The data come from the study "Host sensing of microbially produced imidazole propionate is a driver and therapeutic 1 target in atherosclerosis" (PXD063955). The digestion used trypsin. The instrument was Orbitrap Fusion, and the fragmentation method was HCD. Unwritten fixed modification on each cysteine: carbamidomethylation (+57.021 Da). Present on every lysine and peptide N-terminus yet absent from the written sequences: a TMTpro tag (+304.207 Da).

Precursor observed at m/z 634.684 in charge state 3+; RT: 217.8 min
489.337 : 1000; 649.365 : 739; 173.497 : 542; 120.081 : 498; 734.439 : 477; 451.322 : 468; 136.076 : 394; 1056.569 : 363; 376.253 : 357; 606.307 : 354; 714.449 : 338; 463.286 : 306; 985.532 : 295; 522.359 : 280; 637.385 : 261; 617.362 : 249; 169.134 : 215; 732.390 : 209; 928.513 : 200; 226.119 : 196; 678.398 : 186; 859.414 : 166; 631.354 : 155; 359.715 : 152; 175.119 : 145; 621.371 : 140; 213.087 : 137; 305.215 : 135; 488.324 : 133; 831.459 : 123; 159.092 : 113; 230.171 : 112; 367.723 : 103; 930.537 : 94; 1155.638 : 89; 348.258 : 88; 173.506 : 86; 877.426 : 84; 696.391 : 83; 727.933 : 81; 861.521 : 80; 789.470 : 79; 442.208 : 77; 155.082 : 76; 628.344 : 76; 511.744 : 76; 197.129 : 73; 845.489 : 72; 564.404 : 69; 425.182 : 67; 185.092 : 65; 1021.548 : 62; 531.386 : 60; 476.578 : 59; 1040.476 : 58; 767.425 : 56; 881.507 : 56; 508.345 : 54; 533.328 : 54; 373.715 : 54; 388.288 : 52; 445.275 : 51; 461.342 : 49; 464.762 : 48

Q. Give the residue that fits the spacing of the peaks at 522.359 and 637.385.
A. Spacing 115.026 -> aspartate (D), residue mass 115.027.

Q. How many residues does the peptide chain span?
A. 11 residues.

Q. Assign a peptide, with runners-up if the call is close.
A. AIPQFCFPDAK
Confidence: 0.99

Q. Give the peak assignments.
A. b2 489.337; imm(F) 120.081; y4 734.439; y1 451.322; b1 376.253; b4 714.449; y2 522.359; y3 637.385; whole tag 305.215; y4++ 367.723; a1 348.258; b5 861.521; b6 1021.548; y5 881.507; a2 461.342

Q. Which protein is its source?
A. DENN domain-containing protein 2A (Dennd2a, Q8C4S8), residues 603 to 613 (not unique: other genes encoding it, 1).

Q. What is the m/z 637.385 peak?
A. For m/z 637.385, the assignment is y3: the last 3 residues (DAK), charge 1+.

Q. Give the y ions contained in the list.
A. y1, y2, y3, y4 and y5.